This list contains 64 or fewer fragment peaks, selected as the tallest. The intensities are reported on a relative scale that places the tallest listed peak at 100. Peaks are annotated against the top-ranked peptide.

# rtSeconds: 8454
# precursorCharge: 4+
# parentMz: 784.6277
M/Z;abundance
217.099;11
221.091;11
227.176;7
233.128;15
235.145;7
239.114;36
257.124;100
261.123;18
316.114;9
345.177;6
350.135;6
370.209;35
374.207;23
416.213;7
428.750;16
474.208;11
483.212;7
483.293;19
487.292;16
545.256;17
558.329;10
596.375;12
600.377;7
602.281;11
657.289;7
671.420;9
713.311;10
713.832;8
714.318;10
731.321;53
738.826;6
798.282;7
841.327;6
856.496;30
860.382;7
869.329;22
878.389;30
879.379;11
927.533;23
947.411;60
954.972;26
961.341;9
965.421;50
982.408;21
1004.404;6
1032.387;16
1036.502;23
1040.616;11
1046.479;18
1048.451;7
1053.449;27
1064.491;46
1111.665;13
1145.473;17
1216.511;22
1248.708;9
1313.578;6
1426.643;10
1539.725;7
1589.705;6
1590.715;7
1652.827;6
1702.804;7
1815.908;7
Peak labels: y2+ +TH (257.124) | y3+ +I (370.209) | y4+ +L (483.293) | y5+ +L (596.375) | y7+ +PY (856.496) | y7++ (428.750) | y8+ +A (927.533) | y9+ +I (1040.616) | y11+ +HA (1248.708) | y17++ (954.972) | y18++ +Y (1036.502) | b3+ +KTD (345.177) | b4+ +A (416.213) | b5+ +E (545.256) | b6+ +G (602.281) | b7+ +E (731.321) | b8+ +F (878.389) | b9+ +S (965.421) | b9++ (483.212) | b10+ +V (1064.491) | y2-H2O+ (239.114) | b7-H2O+ (713.311) | b8-H2O+ (860.382) | b9-H2O+ (947.411) | b9-H2O++ (474.208) | b10-H2O+ (1046.479) | b18-NH3++ (1004.404) | int(YG) (221.091) | int(LL) (227.176) | int(PY-CO) (233.128) | int(PY) (261.123) | int(DAE) (316.114) | int(YGE) (350.135) | int(PYL) (374.207) | int(PYLL) (487.292) | int(PYLLI) (600.377)
Top hit: KTDAEGEFSVYGEEDETHAIAPYLLITH, 99%
PTMs: none | Elemental formula: C140H207N33O49 | Matched intensity: 72% | Bond coverage: 17 of 27 | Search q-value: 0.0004 | Protein match: Transthyretin-like protein 16 (ttr-16, P55955) | Residues: 60-87 | Organism: Caenorhabditis elegans | Neutral mass: 3134.482 Da | Peptide ends: one end was not made by the enzyme

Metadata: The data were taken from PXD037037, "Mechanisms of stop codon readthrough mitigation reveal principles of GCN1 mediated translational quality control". Species listed for the study: Caenorhabditis elegans and Homo sapiens. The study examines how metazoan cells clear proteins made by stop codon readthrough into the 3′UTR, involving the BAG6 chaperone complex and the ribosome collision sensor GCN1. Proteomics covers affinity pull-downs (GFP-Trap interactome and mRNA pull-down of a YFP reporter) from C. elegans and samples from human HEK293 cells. Proteins were subjected to digestion with trypsin. MS2 spectra: HCD, acquired on Q Exactive HF.